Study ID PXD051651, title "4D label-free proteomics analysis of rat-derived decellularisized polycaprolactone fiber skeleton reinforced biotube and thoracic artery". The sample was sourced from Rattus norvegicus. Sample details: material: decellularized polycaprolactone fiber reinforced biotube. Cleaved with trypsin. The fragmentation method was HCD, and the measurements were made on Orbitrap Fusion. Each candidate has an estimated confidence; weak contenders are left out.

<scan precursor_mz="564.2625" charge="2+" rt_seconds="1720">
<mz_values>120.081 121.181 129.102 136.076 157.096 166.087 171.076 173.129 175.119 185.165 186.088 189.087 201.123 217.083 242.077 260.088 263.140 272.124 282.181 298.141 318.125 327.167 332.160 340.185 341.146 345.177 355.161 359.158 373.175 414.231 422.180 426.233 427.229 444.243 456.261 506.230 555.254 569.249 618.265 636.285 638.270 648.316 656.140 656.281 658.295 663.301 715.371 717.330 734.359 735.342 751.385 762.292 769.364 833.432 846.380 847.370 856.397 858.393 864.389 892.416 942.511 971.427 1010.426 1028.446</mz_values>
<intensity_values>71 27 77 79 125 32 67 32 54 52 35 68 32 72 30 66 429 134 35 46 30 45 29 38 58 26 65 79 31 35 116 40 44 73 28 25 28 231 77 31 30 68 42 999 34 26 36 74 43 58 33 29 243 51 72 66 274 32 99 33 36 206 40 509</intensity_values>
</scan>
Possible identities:
  VGDSLSFSC[Carbamidomethyl]R - confident
Elemental formula: C46H74N14O17S
Intensity explained: 59%
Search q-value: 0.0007
Protein: Complement factor H (Cfh, Q91YB6)
Location: 589-598
Taxon: Rattus norvegicus
Observed mass: 1126.510 Da
Labelled peaks: 120.08 (F immonium) | 129.10 (a2) | 157.10 (b2) | 173.13 (int(SL-CO)) | 175.12 (y1) | 201.12 (int(SL)) | 242.08 (int(GDS-H2O)) | 260.09 (int(GDS)) | 272.12 (b3) | 318.13 (y2-NH3) | 341.15 (b4-H2O) | 359.16 (b4) | 422.18 (y3) | 555.25 (precursor-H2O^2+) | 569.25 (y4) | 638.27 (y5-H2O) | 656.28 (y5) | 769.36 (y6) | 856.40 (y7) | 971.43 (y8) | 1010.43 (y9-H2O) | 1028.45 (y9)